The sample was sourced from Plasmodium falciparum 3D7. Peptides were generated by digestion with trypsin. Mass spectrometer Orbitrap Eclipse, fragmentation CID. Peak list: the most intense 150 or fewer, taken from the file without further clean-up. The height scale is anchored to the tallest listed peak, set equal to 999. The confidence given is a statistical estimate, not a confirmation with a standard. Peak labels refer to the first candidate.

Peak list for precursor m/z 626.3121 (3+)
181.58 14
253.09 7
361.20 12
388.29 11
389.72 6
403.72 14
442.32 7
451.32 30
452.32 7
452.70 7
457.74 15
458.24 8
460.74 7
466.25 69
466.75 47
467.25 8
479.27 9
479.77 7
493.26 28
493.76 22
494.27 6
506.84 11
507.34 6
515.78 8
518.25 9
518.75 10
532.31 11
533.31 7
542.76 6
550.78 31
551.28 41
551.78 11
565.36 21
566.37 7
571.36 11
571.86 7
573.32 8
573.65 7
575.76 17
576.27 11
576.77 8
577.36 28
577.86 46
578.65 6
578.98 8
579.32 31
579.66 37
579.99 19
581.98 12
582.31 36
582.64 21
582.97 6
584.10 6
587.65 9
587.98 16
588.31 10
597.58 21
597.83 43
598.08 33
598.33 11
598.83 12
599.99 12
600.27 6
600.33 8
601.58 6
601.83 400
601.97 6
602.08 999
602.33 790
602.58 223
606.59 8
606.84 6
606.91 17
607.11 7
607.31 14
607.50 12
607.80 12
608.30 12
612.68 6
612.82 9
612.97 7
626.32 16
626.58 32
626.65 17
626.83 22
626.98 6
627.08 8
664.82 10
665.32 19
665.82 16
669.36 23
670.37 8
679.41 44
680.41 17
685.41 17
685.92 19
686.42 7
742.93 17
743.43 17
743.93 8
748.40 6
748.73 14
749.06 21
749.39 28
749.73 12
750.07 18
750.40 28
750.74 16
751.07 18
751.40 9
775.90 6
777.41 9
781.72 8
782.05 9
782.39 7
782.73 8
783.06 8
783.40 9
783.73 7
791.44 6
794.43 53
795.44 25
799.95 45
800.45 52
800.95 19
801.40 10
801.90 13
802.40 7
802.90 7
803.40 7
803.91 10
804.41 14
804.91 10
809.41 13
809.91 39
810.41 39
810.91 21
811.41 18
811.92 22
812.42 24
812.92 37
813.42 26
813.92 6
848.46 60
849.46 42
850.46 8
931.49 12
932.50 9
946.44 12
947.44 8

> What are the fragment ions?
* 451.32 = y1+
* 565.36 = y2+
* 679.41 = y3+
* 794.43 = y4+
* 931.49 = y5+
* 466.25 = y5++
* 515.78 = y6++
* 946.44 = b5+
* 777.41 = y4-NH3+
* 457.74 = y5-NH3++
* 848.46 = b5-H3PO4+
* 493.26 = b6-H3PO4++
* 550.78 = b7-H3PO4++
* 607.80 = b8-H3PO4++
* 664.82 = b9-H3PO4++
* 452.32 = y1+ 13C
* 458.24 = y5-NH3++ 13C
* 466.75 = y5++ 13C
* 467.25 = y5++ 13C2
* 493.76 = b6-H3PO4++ 13C
* 494.27 = b6-H3PO4++ 13C2
* 551.28 = b7-H3PO4++ 13C
* 551.78 = b7-H3PO4++ 13C2
* 566.37 = y2+ 13C
* 608.30 = b8-H3PO4++ 13C
* 680.41 = y3+ 13C
* 795.44 = y4+ 13C
* 849.46 = b5-H3PO4+ 13C
* 850.46 = b5-H3PO4+ 13C2
* 932.50 = y5+ 13C
* 947.44 = b5+ 13C

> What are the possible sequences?
[TMTpro]-NNS[Phospho]FVHDNNK[TMTpro] (secure, 99%)

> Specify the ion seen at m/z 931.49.
The signal at m/z 931.49 is annotated y5+: the last 5 residues (HDNNK), charge 1+.

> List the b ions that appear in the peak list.
b5.

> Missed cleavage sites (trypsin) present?
No.

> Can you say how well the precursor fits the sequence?
By calculation the m/z is 626.3115, which means an error of +1.0 ppm.